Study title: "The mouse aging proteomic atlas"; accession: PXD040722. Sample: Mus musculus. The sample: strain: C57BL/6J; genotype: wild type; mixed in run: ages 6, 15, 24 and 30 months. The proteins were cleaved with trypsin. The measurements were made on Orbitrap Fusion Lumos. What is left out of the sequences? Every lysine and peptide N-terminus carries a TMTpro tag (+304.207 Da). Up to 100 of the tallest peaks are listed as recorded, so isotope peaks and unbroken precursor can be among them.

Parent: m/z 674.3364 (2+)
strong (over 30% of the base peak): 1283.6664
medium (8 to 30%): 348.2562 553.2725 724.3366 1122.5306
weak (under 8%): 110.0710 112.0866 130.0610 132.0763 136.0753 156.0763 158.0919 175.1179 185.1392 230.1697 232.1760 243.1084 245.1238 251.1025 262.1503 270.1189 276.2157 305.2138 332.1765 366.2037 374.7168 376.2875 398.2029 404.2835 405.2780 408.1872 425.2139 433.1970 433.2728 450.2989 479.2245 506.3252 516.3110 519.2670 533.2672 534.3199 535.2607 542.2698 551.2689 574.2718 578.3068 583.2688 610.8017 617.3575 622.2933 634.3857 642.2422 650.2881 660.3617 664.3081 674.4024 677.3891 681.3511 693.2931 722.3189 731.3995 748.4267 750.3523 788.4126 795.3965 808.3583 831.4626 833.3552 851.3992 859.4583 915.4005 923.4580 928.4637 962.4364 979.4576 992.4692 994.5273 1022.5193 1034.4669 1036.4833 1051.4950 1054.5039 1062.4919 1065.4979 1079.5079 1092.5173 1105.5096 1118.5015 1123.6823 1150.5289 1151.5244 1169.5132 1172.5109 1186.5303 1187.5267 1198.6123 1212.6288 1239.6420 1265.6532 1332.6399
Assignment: QTM(+15.99)NQYSR [0.99]
PTMs: oxidation on M3; Molecular formula: C49[13C]7H91N15[15N]2O19S; Calculated monoisotopic mass: 1346.6573 Da; Mass error: +0.7 ppm; Explained intensity: 24%; Bond coverage: 7 of 7; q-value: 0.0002; Source protein: Amino acid transporter heavy chain SLC3A1 (Slc3a1, Q91WV7); Location: 365-372; Species: Mus musculus; Order not fixed by the main ion series: none
Ion assignments:
112.0866 → immonium R-NH3
136.0753 → immonium Y
158.0919 → y1-NH3
175.1179 → y1
245.1238 → y2-NH3
262.1503 → y2
305.2138 → tag ion
405.2780 → a1
408.1872 → y3-NH3
425.2139 → y3
433.2728 → b1
506.3252 → a2
516.3110 → b2-H2O
534.3199 → b2
535.2607 → y4-H2O
553.2725 → y4
617.3575 → b3-CH4SO
650.2881 → y5-NH3
681.3511 → b3
731.3995 → b4-CH4SO
750.3523 → y6-CH4SO
795.3965 → b4
851.3992 → y7-CH4SO
859.4583 → b5-CH4SO
915.4005 → y7
923.4580 → b5
1022.5193 → b6-CH4SO